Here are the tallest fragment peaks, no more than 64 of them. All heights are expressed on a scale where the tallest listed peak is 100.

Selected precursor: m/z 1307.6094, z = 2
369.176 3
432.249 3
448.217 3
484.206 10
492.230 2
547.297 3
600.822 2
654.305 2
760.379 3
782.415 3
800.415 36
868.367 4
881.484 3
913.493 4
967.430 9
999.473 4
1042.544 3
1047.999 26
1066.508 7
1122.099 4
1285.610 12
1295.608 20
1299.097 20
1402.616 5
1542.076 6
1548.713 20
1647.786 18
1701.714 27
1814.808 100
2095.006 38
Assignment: NNAGYPHNVVFDEDEIPS[Formyl]GVDVAK 35%
Measured neutral mass: 2613.204 Da
Fragment ions: 432.249 = y4; 800.415 = y8; 913.493 = y9; 1042.544 = y10; 1548.713 = y14; 1647.786 = y15; 999.473 = y18²⁺; 2095.006 = y19; 1047.999 = y19²⁺; 868.367 = b8; 967.430 = b9; 1066.508 = b10; 1701.714 = b15; 1814.808 = b16; 782.415 = y8-H2O; 1299.097 = prec-NH3²⁺; 369.176 = internal PS[Formyl]GV; 484.206 = internal PS[Formyl]GVD; 547.297 = internal PHNVV

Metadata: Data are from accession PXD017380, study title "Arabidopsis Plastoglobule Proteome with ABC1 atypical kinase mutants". The sample material stems from Arabidopsis thaliana. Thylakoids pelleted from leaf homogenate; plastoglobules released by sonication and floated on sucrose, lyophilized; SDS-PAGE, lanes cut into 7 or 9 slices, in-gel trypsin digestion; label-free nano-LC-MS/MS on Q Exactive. Sample conditions: strain: Col-0; time: 2.5 weeks growth; medium: soil, 16 hour photoperiod. The digesting enzyme was trypsin. The instrument in this experiment was Q Exactive.